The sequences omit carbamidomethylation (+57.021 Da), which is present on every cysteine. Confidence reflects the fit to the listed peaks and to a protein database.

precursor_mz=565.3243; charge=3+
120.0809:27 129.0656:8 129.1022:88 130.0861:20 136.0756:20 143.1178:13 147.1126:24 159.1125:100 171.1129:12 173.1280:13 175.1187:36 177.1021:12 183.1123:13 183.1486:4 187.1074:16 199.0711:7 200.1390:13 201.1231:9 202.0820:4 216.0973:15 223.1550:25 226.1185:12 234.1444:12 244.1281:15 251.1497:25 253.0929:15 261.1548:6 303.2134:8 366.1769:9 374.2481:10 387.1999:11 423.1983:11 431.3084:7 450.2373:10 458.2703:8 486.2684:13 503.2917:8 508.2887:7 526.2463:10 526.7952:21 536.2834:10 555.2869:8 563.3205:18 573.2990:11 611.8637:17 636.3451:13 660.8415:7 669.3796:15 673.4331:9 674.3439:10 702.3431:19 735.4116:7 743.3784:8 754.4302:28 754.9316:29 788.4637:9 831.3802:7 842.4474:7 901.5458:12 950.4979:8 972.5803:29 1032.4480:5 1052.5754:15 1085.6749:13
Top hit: SVGIDHLALDEIKKR
Reliability: 99%
Molecular formula: C74H128N22O23 | Bonds covered: 12 of 14 | Observed mass: 1692.951 Da
Matched peaks: 175.1187 y1, 303.2134 y2, 431.3084 y3, 673.4331 y5, 788.4637 y6, 901.5458 y7, 972.5803 y8, 1085.6749 y9, 611.8637 y10(2+), 669.3796 y11(2+), 754.4302 y13(2+), 503.2917 y13(3+), 187.1074 b2, 244.1281 b3, 226.1185 b3-H2O, 159.1125 a2, 366.1769 internal IDH, 423.1983 internal GIDH, 754.9316 y13(2+) iso1

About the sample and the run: The specimen is from Homo sapiens. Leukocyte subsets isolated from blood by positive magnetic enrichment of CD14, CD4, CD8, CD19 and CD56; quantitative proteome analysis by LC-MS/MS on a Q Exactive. The sample: clinical group: rheumatoid arthritis; material: CD4+ T cells; treatment: tocilizumab; time: 4 months; method: LC-MS/MS Q Exactive. MS2 fragmentation method: HCD.